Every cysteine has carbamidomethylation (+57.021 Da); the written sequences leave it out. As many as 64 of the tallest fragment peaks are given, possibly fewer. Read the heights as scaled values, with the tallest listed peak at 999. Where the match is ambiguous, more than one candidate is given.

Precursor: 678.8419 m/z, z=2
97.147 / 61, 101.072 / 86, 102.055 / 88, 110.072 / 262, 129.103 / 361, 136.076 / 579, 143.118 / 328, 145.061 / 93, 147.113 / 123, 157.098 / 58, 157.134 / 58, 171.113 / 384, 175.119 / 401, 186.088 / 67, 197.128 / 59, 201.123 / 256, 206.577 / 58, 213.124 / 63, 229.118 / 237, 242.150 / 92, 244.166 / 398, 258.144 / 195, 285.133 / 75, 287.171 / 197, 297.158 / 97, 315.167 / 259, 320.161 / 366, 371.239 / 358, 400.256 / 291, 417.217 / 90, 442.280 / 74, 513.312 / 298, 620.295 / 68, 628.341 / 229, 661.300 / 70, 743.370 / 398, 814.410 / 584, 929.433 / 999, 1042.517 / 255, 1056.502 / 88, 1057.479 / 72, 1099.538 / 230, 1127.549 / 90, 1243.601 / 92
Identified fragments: y1 +R = 175.119 | y3 +PV = 371.239 | y4 +A = 442.280 | y5 +A = 513.312 | y6 +D = 628.341 | y7 +D = 743.370 | y8 +A = 814.410 | y9 +D = 929.433 | y10 +L = 1042.517 | y11 +G = 1099.538 | y13 +GS = 1243.601 | b2 +LG = 171.113 | b3 +S = 258.144 | b4 +G = 315.167 | b4-H2O = 297.158 | a2 = 143.118 | a4 = 287.171 | GS internal = 145.061 | PV internal = 197.128 | LD-CO internal = 201.123 | LD internal = 229.118
Peptide matches:
1. LGSGLDADDAAPVR [firm]
Monoisotopic mass: 1355.6681 Da
Protein: Transglutaminase, N-terminal domain protein (Pden_0825, A1B093)
Location: 233-246
Taxon: Paracoccus denitrificans
Neutral mass: 1355.669 Da
Order not shown by the fragments: P12-V13

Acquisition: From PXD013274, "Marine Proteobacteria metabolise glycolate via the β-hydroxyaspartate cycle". In terms of species, the sample is from Paracoccus denitrificans PD1222. Conditions of this sample: strain: PD1222; material: cells; time: mid-exponential phase; extract: SDS lysate, tryptic peptides (SP3). The proteins were cleaved with trypsin. The experiment used Q Exactive as its mass spectrometer.